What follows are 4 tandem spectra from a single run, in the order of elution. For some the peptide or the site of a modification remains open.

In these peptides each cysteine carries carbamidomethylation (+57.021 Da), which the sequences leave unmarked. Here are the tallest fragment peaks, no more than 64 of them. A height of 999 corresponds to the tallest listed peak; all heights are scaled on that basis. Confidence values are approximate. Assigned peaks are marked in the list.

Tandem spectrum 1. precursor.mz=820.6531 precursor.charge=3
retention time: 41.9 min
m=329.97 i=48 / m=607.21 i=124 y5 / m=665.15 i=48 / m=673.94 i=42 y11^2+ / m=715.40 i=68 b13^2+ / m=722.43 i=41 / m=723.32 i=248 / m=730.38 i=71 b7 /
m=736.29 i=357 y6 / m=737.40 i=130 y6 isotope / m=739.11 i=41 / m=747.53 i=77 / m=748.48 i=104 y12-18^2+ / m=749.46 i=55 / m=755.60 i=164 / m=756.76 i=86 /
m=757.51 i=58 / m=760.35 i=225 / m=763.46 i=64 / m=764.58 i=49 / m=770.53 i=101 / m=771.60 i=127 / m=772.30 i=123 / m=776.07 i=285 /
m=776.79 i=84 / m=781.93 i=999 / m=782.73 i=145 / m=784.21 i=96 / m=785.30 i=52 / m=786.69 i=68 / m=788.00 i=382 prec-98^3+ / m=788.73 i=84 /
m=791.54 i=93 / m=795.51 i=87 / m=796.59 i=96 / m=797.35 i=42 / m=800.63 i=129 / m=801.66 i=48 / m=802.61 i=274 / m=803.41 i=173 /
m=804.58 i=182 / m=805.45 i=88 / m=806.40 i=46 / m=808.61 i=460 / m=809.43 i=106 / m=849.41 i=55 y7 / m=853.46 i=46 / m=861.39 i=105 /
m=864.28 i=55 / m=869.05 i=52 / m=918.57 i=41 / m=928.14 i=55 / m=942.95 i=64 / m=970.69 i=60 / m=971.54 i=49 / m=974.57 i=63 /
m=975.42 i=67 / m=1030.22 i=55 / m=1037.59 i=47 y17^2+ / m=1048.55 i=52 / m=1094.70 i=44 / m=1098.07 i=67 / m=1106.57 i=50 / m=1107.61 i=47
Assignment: NDGVKESSES[Phospho]TNTT[Phospho]IEDEDTK at M+1
How sure: very weak, 15%
Runners-up: NDGVKESS[Phospho]ESTNTT[Phospho]IEDEDTK at M+1 [very weak, 15%]; NDGVKESSES[Phospho]TNT[Phospho]TIEDEDTK at M+1 [very weak, 10%]; NDGVKESS[Phospho]ESTNT[Phospho]TIEDEDTK at M+1 [very weak, 10%]
The fragments leave the site open.

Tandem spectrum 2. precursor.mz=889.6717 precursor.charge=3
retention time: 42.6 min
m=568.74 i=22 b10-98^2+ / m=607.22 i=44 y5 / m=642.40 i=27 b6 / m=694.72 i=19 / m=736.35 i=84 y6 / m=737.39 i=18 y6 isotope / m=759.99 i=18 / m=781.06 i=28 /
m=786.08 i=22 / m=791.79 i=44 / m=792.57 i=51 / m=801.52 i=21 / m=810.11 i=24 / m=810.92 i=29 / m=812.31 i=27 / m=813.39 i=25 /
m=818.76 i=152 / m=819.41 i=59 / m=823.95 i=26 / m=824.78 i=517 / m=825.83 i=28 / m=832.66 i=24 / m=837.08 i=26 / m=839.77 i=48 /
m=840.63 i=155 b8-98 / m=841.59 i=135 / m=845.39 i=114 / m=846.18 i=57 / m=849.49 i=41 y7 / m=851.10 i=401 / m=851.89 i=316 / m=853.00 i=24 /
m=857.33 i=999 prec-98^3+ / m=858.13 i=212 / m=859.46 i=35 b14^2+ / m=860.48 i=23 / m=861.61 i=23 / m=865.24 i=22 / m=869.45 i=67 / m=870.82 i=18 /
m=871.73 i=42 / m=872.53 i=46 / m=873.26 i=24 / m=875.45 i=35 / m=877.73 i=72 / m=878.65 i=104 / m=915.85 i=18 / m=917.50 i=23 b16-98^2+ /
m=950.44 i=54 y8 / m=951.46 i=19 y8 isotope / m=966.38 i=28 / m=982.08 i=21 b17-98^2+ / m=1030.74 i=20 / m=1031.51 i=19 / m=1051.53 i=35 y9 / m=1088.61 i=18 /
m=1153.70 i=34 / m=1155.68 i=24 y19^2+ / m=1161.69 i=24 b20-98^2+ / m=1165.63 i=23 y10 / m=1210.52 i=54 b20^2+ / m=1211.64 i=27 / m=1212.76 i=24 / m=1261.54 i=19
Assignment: KNDGVKES[Phospho]S[Phospho]ES[Phospho]TNTTIEDEDTK
How sure: weak, 55%
Runners-up: KNDGVKES[Phospho]S[Phospho]EST[Phospho]NTTIEDEDTK [very weak, 25%]; KNDGVKES[Phospho]SES[Phospho]T[Phospho]NTTIEDEDTK [very weak, 5%]
The fragments leave the site open.

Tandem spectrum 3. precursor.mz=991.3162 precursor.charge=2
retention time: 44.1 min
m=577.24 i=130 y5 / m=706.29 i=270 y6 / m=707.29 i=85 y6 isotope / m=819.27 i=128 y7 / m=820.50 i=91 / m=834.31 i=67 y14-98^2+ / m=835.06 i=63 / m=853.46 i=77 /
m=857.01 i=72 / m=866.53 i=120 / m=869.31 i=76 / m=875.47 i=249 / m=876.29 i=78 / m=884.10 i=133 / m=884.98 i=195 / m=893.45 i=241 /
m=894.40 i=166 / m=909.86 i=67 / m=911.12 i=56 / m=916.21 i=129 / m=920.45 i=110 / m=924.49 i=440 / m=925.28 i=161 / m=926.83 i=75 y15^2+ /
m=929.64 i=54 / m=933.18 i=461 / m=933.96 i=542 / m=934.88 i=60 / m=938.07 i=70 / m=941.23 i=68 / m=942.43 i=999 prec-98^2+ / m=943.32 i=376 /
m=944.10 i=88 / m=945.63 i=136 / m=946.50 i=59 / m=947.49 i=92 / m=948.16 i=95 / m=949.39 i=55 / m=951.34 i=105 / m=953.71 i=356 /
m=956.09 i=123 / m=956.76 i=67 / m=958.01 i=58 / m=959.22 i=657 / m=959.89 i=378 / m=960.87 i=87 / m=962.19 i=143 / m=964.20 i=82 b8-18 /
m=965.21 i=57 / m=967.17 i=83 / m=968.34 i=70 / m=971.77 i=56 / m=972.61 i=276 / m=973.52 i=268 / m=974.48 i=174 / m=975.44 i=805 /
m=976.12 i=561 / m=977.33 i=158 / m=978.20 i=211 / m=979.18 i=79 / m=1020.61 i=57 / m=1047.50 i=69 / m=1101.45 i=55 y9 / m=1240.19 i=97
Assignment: ESS[Phospho]DS[Phospho]TNTT[Phospho]IEDEDAK
How sure: very weak, 20%
Runners-up: ESS[Phospho]DST[Phospho]NTT[Phospho]IEDEDAK [very weak, 10%]; ESS[Phospho]DS[Phospho]TNT[Phospho]TIEDEDAK [very weak, 10%]; ES[Phospho]SDS[Phospho]TNTT[Phospho]IEDEDAK [very weak, 5%]
The fragments leave the site open.

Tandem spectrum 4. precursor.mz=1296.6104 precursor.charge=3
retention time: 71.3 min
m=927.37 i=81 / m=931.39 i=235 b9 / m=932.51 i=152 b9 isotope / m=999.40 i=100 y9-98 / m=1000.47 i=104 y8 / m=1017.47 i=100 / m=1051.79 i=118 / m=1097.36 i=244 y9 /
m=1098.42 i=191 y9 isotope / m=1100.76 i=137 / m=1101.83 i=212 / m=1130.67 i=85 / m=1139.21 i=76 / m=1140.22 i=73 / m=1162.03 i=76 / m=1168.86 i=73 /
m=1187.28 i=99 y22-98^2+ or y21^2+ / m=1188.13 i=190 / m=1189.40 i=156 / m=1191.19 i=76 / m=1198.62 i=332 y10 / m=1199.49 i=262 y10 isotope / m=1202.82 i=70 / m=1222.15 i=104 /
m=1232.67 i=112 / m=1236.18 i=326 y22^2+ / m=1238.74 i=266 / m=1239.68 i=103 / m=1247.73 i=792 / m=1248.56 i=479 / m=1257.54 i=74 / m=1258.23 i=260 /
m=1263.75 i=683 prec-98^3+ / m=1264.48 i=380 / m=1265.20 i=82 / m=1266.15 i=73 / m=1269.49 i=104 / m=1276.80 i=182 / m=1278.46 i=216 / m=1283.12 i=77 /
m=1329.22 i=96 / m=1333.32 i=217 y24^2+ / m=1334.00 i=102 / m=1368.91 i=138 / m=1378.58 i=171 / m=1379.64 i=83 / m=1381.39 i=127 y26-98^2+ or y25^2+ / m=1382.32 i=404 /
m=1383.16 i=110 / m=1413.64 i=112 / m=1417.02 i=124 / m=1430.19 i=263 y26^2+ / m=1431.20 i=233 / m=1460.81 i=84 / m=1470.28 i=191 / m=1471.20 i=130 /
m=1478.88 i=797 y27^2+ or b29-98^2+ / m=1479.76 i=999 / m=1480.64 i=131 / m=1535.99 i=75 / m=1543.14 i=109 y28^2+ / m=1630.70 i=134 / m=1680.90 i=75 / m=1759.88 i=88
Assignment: ALDEVTSSQPPPPPPPPPPTQEAQETTPS[Phospho]LDEELSK at M+1
How sure: very weak, 35%
Runners-up: ALDEVTSSQPPPPPPPPPPTQEAQETT[Phospho]PSLDEELSK at M+1 [very weak, 30%]; ALDEVTSSQPPPPPPPPPPTQEAQETTPSLDEELS[Phospho]K at M+1 [very weak, 20%]
The fragments leave the site open.

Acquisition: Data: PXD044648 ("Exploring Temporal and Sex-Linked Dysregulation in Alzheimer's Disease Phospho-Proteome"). Sample species: Mus musculus. Sample conditions: material: hippocampus; time: 9 months of age; extract: TiO2-enriched phosphopeptides. Proteins were digested with trypsin. MS instrument: LTQ Orbitrap Elite | fragmentation: CID. Fragment tolerance: 0.5 m/z.